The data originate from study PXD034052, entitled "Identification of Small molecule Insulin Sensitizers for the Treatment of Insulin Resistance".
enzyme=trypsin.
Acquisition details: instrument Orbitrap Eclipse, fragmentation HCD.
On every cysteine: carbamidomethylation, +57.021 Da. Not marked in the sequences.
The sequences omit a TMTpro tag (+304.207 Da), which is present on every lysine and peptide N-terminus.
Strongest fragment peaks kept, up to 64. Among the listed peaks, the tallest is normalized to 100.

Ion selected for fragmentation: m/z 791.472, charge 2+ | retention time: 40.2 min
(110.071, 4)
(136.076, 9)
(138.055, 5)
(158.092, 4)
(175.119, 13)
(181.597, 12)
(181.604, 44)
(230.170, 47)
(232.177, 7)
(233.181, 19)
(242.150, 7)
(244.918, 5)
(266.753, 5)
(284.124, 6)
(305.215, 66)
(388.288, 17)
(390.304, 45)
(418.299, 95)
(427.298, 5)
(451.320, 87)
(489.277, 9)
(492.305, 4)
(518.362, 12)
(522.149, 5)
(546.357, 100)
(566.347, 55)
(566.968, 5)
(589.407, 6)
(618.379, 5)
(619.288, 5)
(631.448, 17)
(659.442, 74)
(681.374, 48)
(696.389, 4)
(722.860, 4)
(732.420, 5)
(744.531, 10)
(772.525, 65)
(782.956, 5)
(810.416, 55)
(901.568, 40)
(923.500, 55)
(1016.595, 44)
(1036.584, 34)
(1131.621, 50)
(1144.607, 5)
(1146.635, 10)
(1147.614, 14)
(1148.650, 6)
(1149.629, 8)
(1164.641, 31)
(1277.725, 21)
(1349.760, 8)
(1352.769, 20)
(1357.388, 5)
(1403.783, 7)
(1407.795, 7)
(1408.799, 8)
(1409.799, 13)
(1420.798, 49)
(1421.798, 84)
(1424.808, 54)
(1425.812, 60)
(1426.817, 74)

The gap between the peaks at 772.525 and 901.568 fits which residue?
The observed gap, 129.043, agrees with the residue mass of glutamate (E), 129.043.

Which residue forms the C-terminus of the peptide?
Lysine, written K.

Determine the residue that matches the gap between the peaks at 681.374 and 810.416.
The peaks are 129.042 apart, matching glutamate (E) with residue mass 129.043.

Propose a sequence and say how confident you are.
LQLLEDDK, probability 0.99

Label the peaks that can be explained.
{"451.320": "y1", "566.347": "y2", "681.374": "y3", "810.416": "y4", "923.500": "y5", "1036.584": "y6", "1164.641": "y7", "418.299": "b1", "546.357": "b2", "659.442": "b3", "772.525": "b4", "901.568": "b5", "1016.595": "b6", "1131.621": "b7", "1146.635": "y7-H2O", "1147.614": "y7-NH3", "390.304": "a1", "518.362": "a2", "631.448": "a3", "744.531": "a4", "782.956": "prec-NH3++", "242.150": "QL internal", "305.215": "whole tag"}